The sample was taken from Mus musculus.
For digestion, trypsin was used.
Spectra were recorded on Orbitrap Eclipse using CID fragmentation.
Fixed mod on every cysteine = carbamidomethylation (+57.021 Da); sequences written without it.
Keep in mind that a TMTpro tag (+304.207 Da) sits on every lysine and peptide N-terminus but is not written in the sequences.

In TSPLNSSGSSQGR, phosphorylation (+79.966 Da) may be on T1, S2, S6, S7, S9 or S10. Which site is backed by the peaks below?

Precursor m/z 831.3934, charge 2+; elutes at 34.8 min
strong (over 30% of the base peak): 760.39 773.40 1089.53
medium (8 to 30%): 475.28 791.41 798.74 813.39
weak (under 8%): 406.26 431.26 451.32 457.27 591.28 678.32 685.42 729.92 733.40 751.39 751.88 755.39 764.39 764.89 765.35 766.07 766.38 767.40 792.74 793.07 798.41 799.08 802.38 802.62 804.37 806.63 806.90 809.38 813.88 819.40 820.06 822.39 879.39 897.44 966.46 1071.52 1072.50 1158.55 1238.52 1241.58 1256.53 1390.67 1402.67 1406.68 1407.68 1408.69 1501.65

The site that agrees with b1 at 406.26 and y12 at 1256.53 is S2 and not T1. The observation of y8 at 765.35, y9 at 879.39 and y11 at 1089.53 is consistent with S2 and inconsistent with S6. Evidence: y8 at 765.35, y9 at 879.39 and y11 at 1089.53. Fits S2. Does not fit S7. The site is S2, that is, TS[Phospho]PLNSSGSSQGR.

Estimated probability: 0.99
Ion assignments: y11 at 1089.53, b2-H3PO4 at 475.28, p-H2O++ at 822.39, y8 at 765.35, y9 at 879.39, y12-H3PO4 at 1158.55, b5 at 897.44, y11-NH3 at 1072.50, y7 at 678.32, b1 at 406.26, y6 at 591.28, b6-H2O at 966.46, y12 at 1256.53, b4-H3PO4 at 685.42, y12-H2O at 1238.52